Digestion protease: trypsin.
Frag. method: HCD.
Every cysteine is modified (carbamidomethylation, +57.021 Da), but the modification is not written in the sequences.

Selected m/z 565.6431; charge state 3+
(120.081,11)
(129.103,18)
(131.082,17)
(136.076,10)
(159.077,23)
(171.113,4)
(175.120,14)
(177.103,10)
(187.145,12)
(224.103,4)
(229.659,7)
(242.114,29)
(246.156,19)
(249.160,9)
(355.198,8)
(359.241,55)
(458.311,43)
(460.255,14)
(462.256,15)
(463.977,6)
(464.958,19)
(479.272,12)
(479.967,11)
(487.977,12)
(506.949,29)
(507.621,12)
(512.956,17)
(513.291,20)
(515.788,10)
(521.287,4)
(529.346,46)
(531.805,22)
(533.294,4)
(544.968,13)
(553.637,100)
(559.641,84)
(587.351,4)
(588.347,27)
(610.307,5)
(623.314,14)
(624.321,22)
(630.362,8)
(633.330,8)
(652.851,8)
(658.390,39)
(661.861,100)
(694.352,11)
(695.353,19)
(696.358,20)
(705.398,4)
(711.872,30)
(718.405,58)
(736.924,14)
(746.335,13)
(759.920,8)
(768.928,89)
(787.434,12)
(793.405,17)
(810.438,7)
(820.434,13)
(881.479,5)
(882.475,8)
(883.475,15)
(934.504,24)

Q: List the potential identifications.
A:
1. GTTLM[+15.9949]IKFEEAVIAR (confidence 0.99)

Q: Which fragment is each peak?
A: 175.120 = y1 +R | 246.156 = y2 +A | 359.241 = y3 +I | 458.311 = y4 +V | 229.659 = y4^2 | 529.346 = y5 +A | 658.390 = y6 +E | 787.434 = y7 +E | 934.504 = y8 +F | 531.805 = y9^2 +K | 588.347 = y10^2 +I | 661.861 = y11^2 +M[+15.9949] | 718.405 = y12^2 +L | 479.272 = y12^3 | 768.928 = y13^2 +T | 512.956 = y13^3 | 159.077 = b2 +GT | 633.330 = b6 | 759.920 = y13-18^2 | 242.114 = b3-18 | 355.198 = b4-18 | 610.307 = b11-18^2 | 131.082 = a2 | 559.641 = precursor-18^3 | 171.113 = int(AV) | 120.081 = immonium F | 513.291 = y13^3 isotope